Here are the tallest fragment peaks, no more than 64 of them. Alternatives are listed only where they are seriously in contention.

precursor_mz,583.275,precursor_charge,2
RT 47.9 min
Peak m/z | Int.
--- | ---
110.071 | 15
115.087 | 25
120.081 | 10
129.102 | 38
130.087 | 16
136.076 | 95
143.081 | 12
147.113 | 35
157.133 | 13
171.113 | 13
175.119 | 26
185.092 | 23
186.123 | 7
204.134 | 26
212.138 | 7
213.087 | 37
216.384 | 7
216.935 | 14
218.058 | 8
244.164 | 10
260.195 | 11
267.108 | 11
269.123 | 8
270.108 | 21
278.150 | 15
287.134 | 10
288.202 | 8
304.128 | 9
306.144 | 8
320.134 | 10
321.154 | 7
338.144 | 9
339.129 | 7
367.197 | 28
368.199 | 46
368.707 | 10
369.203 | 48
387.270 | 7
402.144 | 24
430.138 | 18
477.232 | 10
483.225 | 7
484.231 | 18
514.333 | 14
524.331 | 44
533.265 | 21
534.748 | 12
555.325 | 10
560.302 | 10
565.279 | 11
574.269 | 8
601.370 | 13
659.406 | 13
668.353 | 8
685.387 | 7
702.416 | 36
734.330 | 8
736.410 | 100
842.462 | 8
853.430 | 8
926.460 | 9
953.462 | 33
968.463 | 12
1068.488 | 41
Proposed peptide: PDGC[Carbamidomethyl]PDHVLR (0.99)
PTMs: carbamidomethylation on C4
Bonds covered: 8 of 9
Protein match: Neurochondrin (NCDN, Q9UBB6)
Location: 95-104
Neutral mass: 1164.535 Da
Specificity: one end was not made by the enzyme
Explained peaks:
m/z 110.071: H immonium
m/z 175.119: y1
m/z 185.092: a2
m/z 213.087: b2
m/z 270.108: b3
m/z 288.202: y2
m/z 368.707: y6(2+)
m/z 387.270: y3
m/z 402.144: a4
m/z 430.138: b4
m/z 477.232: y8(2+)
m/z 524.331: y4
m/z 534.748: y9(2+)
m/z 574.269: p-H2O(2+)
m/z 736.410: y6
m/z 953.462: y8
m/z 1068.488: y9

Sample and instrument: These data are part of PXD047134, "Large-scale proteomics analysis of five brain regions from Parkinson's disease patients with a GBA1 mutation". Source organism: Homo sapiens. Conditions of this sample: material: brain tissue; clinical group: idiopathic Parkinson's disease. Cleaved with trypsin. Instrument and fragmentation method: Q Exactive HF, HCD.